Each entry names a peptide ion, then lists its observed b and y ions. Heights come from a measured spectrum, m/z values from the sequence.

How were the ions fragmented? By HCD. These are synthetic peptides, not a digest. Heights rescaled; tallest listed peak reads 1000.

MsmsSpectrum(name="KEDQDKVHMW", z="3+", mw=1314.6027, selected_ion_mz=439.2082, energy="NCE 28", ions={187.090: (20, "b3^2+"), 205.097: (1000, "y1"), 258.145: (30, "b2"), 336.138: (450, "y2"), 350.684: (90, "y5^2+"), 373.172: (140, "b3"), 408.197: (30, "y6^2+"), 472.226: (80, "y7^2+"), 473.197: (90, "y3"), 490.743: (870, "b8^2+"), 501.230: (70, "b4"), 529.740: (120, "y8^2+"), 556.264: (630, "b9^2+"), 572.265: (170, "y4"), 594.261: (430, "y9^2+"), 616.257: (130, "b5"), 700.360: (60, "y5"), 744.352: (30, "b6"), 815.387: (60, "y6"), 843.421: (30, "b7")})

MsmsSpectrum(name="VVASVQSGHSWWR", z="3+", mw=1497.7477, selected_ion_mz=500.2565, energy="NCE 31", ions={175.119: (90, "y1"), 199.144: (320, "b2"), 270.181: (20, "b3"), 361.198: (60, "y2"), 386.188: (50, "y5^2+"), 414.699: (10, "y6^2+"), 458.215: (70, "y7^2+"), 522.244: (140, "y8^2+"), 547.278: (90, "y3"), 571.778: (230, "y9^2+"), 615.294: (320, "y10^2+"), 634.310: (190, "y4"), 650.813: (1000, "y11^2+"), 700.347: (140, "y12^2+"), 771.369: (120, "y5"), 828.390: (240, "y6"), 915.422: (490, "y7"), 1043.481: (290, "y8"), 1142.549: (30, "y9")})

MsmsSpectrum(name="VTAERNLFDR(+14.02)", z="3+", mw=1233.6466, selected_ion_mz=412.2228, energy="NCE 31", ions={189.135: (280, "y1"), 201.123: (90, "b2"), 304.162: (30, "y2"), 417.733: (100, "y6^2+"), 451.230: (80, "y3"), 482.254: (60, "y7^2+"), 517.773: (670, "y8^2+"), 564.314: (40, "y4"), 568.296: (1000, "y9^2+"), 678.357: (70, "y5")})

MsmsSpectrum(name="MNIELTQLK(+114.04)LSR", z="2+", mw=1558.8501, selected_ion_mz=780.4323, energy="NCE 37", ions={175.119: (110, "y1"), 246.091: (1000, "b2"), 262.151: (140, "y2"), 359.175: (220, "b3"), 375.235: (150, "y3"), 488.217: (90, "b4"), 617.373: (260, "y4"), 730.457: (270, "y5"), 858.516: (320, "y6"), 959.563: (850, "y7"), 1072.647: (710, "y8"), 1201.690: (650, "y9"), 1314.774: (200, "y10")})

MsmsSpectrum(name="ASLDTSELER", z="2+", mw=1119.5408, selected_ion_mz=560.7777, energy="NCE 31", ions={159.076: (160, "b2"), 175.119: (100, "y1"), 304.162: (50, "y2"), 367.688: (10, "y6^2+"), 387.187: (50, "b4"), 417.246: (100, "y3"), 481.743: (20, "y8^2+"), 488.235: (20, "b5"), 546.288: (130, "y4"), 633.320: (370, "y5"), 734.368: (630, "y6"), 849.395: (1000, "y7"), 962.479: (300, "y8"), 1049.511: (50, "y9")})

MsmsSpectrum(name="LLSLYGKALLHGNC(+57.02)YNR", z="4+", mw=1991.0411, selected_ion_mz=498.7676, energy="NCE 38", ions={175.119: (240, "y1"), 227.175: (200, "b2"), 289.162: (70, "y2"), 306.632: (10, "y4^2+"), 314.207: (40, "b3"), 449.231: (20, "y11^3+"), 460.693: (490, "y7^2+"), 468.238: (40, "y12^3+"), 517.235: (80, "y8^2+"), 522.593: (200, "y13^3+"), 560.288: (40, "y14^3+"), 573.777: (70, "y9^2+"), 589.298: (50, "y15^3+"), 609.296: (200, "y10^2+"), 612.256: (130, "y4"), 673.343: (110, "y11^2+"), 701.854: (420, "y12^2+"), 726.299: (160, "y5"), 783.320: (1000, "y6"), 846.508: (50, "b8"), 883.444: (20, "y15^2+"), 920.379: (600, "y7"), 1033.463: (280, "y8"), 1146.547: (110, "y9"), 1217.584: (100, "y10")})

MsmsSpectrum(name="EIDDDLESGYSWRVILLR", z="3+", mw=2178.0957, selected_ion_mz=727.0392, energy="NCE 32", ions={175.119: (170, "y1"), 243.134: (90, "b2"), 288.203: (30, "y2"), 358.161: (30, "b3"), 401.287: (20, "y3"), 478.314: (40, "y7^2+"), 514.371: (20, "y4"), 521.830: (70, "y8^2+"), 588.215: (40, "b5"), 603.361: (40, "y9^2+"), 613.440: (20, "y5"), 631.872: (220, "y10^2+"), 675.388: (880, "y11^2+"), 739.909: (900, "y12^2+"), 796.451: (530, "y13^2+"), 853.965: (390, "y14^2+"), 911.478: (370, "y15^2+"), 968.992: (1000, "y16^2+")})

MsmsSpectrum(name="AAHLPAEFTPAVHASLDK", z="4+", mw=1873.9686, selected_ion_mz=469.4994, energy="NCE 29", ions={147.113: (60, "y1"), 245.642: (60, "b5^2+"), 262.140: (40, "y2"), 280.140: (140, "b3"), 313.175: (100, "y9^3+"), 335.680: (30, "y6^2+"), 345.682: (50, "b7^2+"), 346.857: (20, "y10^3+"), 375.224: (10, "y3"), 385.214: (50, "y7^2+"), 393.224: (230, "b4"), 420.732: (60, "y8^2+"), 448.235: (20, "b13^3+"), 462.256: (40, "y4"), 469.259: (1000, "y9^2+"), 490.277: (40, "b5"), 519.783: (170, "y10^2+"), 533.293: (60, "y5"), 561.314: (110, "b6"), 593.317: (20, "y11^2+"), 670.352: (80, "y6"), 690.357: (120, "b7"), 769.420: (50, "y7"), 837.425: (40, "b8"), 840.457: (40, "y8"), 937.510: (60, "y9")})

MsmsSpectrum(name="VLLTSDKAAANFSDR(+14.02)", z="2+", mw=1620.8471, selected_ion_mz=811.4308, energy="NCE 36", ions={189.135: (680, "y1"), 213.160: (1000, "b2"), 304.162: (60, "y2"), 326.244: (160, "b3"), 391.194: (220, "y3"), 497.259: (130, "y9^2+"), 538.262: (130, "y4"), 648.813: (170, "y12^2+"), 652.305: (170, "y5"), 705.355: (240, "y13^2+"), 723.342: (430, "y6"), 761.897: (60, "y14^2+"), 794.379: (770, "y7"), 828.483: (30, "b8"), 865.416: (1000, "y8"), 993.511: (550, "y9"), 1108.538: (280, "y10"), 1195.570: (550, "y11"), 1296.618: (530, "y12"), 1409.702: (140, "y13")})

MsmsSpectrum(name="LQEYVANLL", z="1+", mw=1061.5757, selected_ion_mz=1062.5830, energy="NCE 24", ions={242.150: (50, "b2"), 371.193: (70, "b3"), 529.334: (70, "y5"), 534.256: (150, "b4"), 633.324: (320, "b5"), 692.398: (60, "y6"), 704.361: (220, "b6"), 818.404: (270, "b7"), 821.440: (40, "y7"), 931.488: (1000, "b8")})

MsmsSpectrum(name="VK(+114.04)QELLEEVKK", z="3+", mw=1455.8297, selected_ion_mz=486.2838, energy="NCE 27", ions={147.113: (100, "y1"), 252.163: (20, "y4^2+"), 275.208: (130, "y2"), 300.161: (80, "b4^2+"), 316.684: (90, "y5^2+"), 342.214: (80, "b2"), 356.703: (120, "b5^2+"), 373.226: (250, "y6^2+"), 374.276: (140, "y3"), 413.245: (40, "b6^2+"), 429.768: (90, "y7^2+"), 470.272: (70, "b3"), 477.766: (30, "b7^2+"), 503.319: (290, "y4"), 542.288: (40, "b8^2+"), 558.319: (110, "y9^2+"), 599.315: (570, "b4"), 632.361: (1000, "y5"), 679.388: (200, "y10^2+"), 712.399: (700, "b5"), 745.445: (710, "y6"), 825.483: (130, "b6"), 858.529: (70, "y7"), 954.525: (30, "b7"), 1083.568: (40, "b8"), 1182.636: (20, "b9")})